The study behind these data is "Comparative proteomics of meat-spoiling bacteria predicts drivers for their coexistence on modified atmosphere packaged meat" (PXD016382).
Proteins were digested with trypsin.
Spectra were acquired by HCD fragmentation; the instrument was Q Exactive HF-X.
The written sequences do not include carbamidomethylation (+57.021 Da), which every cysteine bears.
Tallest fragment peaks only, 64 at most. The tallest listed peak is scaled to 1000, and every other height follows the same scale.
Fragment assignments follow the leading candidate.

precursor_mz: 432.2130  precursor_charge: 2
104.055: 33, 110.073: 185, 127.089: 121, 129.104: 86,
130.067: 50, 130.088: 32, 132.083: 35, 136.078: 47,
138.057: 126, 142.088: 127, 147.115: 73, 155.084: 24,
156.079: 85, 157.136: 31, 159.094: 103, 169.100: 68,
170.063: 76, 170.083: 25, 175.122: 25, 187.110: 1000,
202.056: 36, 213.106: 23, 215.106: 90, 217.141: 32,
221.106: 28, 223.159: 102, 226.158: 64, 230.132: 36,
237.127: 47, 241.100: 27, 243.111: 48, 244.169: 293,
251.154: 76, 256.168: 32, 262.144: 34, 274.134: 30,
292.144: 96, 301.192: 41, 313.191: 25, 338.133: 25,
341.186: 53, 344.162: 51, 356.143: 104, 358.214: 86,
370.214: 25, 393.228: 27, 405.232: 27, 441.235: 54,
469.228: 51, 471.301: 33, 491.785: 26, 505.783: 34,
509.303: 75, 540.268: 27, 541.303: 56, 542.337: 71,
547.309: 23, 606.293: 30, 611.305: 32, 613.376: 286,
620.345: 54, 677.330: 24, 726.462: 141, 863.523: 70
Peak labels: 110.07 (imm H); 136.08 (imm Y); 156.08 (y1); 159.09 (imm W); 230.13 (a2); 243.11 (y2); 344.16 (y3); 606.29 (y5); 677.33 (y6)
Peptide: WAYVTSH, 0.90
Intensity explained: 12%; Backbone bonds with an ion: 5 of 6; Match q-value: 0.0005